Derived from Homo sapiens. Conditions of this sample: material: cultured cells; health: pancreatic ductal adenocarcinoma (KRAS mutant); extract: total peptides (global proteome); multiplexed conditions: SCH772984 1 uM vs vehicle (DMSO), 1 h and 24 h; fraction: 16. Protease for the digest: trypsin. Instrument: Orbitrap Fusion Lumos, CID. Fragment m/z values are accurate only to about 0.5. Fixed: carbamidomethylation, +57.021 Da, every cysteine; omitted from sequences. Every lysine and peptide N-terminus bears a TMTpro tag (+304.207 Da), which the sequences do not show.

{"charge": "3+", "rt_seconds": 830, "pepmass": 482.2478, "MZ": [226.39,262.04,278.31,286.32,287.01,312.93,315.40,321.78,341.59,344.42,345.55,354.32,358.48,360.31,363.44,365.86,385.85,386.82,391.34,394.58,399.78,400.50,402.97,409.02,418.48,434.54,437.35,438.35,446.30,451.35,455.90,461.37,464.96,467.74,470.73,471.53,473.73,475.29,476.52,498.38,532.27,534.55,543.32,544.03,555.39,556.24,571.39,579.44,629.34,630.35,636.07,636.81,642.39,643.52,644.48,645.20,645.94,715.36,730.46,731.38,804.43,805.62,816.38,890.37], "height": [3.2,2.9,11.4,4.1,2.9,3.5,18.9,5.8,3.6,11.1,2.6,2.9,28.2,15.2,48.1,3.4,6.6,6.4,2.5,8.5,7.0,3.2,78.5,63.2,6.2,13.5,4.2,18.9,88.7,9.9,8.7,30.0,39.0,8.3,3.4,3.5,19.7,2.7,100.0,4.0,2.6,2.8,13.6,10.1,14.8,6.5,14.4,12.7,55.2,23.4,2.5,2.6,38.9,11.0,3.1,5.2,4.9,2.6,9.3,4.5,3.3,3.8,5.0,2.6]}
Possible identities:
* LHCTPGDGQR (prob. 99%)
Modified residues: only the fixed ones | Formula: C53[13C]7H98N18[15N]2O19S | Calculated mass: 1443.7213 Da | Matched intensity: 41% | Bonds covered: 8 of 9 | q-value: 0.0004 | Organism: Homo sapiens | Residues whose order the peaks leave open: G8-Q9
Fragment matches: 278.31 [b2(2+)] | 315.40 [y6(2+)] | 358.48 [b3(2+)] | 360.31 [y3] | 365.86 [y7(2+)] | 409.02 [b4(2+)] | 418.48 [b1] | 475.29 [y4] | 476.52 [precursor-H2O(3+)] | 532.27 [y5] | 543.32 [b7(2+)] | 555.39 [b2] | 556.24 [b2 isotope] | 629.34 [y6] | 630.35 [y6 isotope] | 636.07 [b9(2+)] | 715.36 [b3] | 730.46 [y7] | 731.38 [y7 isotope] | 816.38 [b4] | 890.37 [y8]